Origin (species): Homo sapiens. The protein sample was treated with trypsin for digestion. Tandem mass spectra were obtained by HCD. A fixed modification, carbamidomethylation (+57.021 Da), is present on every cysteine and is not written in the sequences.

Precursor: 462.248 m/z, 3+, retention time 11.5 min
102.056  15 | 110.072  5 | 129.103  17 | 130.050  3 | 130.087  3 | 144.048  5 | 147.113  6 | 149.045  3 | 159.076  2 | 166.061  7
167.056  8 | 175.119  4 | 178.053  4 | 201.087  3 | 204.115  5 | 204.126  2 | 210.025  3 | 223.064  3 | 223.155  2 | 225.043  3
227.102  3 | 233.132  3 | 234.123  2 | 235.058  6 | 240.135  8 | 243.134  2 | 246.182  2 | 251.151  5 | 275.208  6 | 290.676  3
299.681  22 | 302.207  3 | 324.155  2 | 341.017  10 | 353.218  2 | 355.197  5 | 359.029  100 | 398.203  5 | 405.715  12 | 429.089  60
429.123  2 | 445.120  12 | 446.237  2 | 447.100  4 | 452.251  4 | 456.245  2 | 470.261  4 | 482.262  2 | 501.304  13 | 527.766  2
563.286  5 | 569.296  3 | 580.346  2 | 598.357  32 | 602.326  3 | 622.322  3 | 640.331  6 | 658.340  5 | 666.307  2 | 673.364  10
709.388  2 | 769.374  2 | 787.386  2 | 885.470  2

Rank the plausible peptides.
* EKLESAEPPEKK (prob. 99%)

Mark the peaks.
a1	102.056
y1-18	129.103
y1-17	130.087
y1	147.113
b2-18	240.135
y2	275.208
y5-18^2	290.676
y5^2	299.681
internal EPP	324.155
b3-18	353.218
y6-18^2	355.197
internal PPEK	452.251
precursor-18^3	456.245
b4-18	482.262
y4	501.304
b5-18	569.296
y5-18	580.346
y5	598.357
b6-18	640.331
b6	658.340
y6-18	709.388
b7-18	769.374
b7	787.386
y8	885.470

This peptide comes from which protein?
AT-rich interactive domain-containing protein 3A (ARID3A, Q99856), residues 451 to 462.

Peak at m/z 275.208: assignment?
The signal at m/z 275.208 corresponds to y2, namely the last 2 residues (KK), charge 1+.

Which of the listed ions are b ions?
b6 and b7.

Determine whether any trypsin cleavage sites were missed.
Missed sites: 2, after K2 and K11.